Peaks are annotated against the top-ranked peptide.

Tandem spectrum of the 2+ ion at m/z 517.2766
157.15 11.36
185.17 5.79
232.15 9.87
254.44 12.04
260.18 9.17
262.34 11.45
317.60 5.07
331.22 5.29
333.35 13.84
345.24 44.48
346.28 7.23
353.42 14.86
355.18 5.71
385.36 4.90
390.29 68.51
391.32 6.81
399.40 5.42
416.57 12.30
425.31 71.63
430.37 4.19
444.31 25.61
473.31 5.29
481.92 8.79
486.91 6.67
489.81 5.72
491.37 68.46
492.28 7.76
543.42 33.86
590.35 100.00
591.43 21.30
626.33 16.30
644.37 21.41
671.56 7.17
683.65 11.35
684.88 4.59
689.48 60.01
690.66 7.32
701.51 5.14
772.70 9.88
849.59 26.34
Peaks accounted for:
262.34,y2 +SR
333.35,y3 +A
390.29,y4 +G
491.37,y5 +T
590.35,y6 +V
689.48,y7 +V
849.59,y8 +C[+57.0215]
425.31,y8++
481.92,y9++ +L
185.17,b2 +AL
345.24,b3 +C[+57.0215]
444.31,b4 +V
543.42,b5 +V
644.37,b6 +T
701.51,b7 +G
473.31,y5-H2O
671.56,y7-H2O
626.33,b6-H2O
157.15,a2 or y1-H2O
391.32,y4 M+1
492.28,y5 M+1
591.43,y6 M+1
690.66,y7 M+1
Ranked matches:
#1 ALC[+57.0215]VVTGASR | high, 99%
PTMs: carbamidomethylation on C3
Error: +0.0 ppm
Matched intensity: 83%
Bond coverage: 8 of 9
Residues whose order the peaks leave open: S9-R10

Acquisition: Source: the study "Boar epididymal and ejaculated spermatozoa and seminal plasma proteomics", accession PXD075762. The sample was obtained from Sus scrofa domesticus. Conditions of this sample: strain: Pietrain; material: epididymal spermatozoa; health: mature fertile; fraction: gel band 20; extract: SDS extraction, SDS-PAGE in-gel tryptic digest. Proteolysis: trypsin. MS/MS on LTQ Orbitrap Velos, fragmentation by CID. The fragment scans are low resolution (about ±0.5 m/z).